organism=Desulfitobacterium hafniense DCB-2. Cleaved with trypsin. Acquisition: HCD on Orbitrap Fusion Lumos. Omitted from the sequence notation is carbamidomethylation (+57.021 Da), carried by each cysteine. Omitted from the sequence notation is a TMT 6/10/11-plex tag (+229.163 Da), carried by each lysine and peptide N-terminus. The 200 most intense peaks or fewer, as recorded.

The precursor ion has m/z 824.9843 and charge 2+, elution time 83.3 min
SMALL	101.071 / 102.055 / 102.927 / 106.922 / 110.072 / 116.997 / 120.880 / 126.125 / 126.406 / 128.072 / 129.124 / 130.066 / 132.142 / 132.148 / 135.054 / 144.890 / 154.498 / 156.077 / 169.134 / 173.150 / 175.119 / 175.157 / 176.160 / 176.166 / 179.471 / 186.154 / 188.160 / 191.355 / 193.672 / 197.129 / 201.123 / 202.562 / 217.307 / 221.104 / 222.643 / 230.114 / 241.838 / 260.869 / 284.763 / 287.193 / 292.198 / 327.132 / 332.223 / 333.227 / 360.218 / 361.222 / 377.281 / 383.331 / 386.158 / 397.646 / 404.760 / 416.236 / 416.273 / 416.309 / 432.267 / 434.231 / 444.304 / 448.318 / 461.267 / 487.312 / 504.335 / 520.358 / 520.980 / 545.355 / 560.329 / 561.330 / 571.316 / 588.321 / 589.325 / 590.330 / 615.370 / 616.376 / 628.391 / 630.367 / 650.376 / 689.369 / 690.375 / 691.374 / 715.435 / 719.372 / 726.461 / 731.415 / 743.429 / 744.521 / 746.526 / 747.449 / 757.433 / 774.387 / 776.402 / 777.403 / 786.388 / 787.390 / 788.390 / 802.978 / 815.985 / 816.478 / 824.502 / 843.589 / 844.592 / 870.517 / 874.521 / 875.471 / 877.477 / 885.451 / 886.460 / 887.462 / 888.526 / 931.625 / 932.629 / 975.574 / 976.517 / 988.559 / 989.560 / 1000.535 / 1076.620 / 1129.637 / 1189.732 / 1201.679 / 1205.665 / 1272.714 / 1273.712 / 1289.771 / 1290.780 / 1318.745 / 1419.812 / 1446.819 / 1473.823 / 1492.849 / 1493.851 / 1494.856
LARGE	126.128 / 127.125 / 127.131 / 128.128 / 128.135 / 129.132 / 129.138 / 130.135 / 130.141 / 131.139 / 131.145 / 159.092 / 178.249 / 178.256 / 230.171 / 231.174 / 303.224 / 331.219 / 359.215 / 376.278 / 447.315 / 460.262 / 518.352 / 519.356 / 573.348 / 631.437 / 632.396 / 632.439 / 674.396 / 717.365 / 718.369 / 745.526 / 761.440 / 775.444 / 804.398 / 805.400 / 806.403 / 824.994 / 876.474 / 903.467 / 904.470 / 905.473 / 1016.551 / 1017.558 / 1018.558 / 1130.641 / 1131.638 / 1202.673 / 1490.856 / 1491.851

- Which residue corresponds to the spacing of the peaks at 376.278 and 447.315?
  It works out to 71.037, which fits alanine (A) (residue mass 71.037).

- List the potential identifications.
  TIETTIENAAK
Est. probability: 99%
Other candidates: -

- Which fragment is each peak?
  [(376.278, "y1"), (447.315, "y2"), (518.352, "y3"), (632.396, "y4"), (761.440, "y5"), (874.521, "y6"), (975.574, "y7"), (1076.620, "y8"), (1205.665, "y9"), (1318.745, "y10"), (331.219, "b1"), (444.304, "b2"), (573.348, "b3"), (674.396, "b4"), (775.444, "b5"), (888.526, "b6"), (615.370, "y4-17"), (743.429, "y5-18"), (757.433, "b5-18"), (870.517, "b6-18"), (303.224, "a1"), (416.309, "a2"), (545.355, "a3"), (747.449, "a5"), (815.985, "prec-18^2"), (816.478, "prec-17^2"), (102.055, "Imm-E"), (230.171, "whole tag"), (126.125, "reporter"), (126.128, "reporter"), (127.125, "reporter"), (127.131, "reporter"), (128.128, "reporter"), (128.135, "reporter"), (129.124, "reporter"), (129.132, "reporter"), (129.138, "reporter"), (130.135, "reporter"), (130.141, "reporter"), (131.139, "reporter"), (131.145, "reporter"), (132.142, "reporter iso1"), (132.148, "reporter iso1"), (231.174, "whole tag iso1"), (332.223, "b1 iso1"), (333.227, "b1 iso2"), (377.281, "y1 iso1"), (448.318, "y2 iso1"), (519.356, "y3 iso1"), (520.358, "y3 iso2"), (616.376, "y4-17 iso1")]

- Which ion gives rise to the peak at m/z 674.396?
  mz=674.396; ion=b4; description=the first 4 residues (TIET), charge 1+

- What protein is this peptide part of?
  Putative GTP-binding protein (Dhaf_0124, B8FZB0), residues 7 to 17.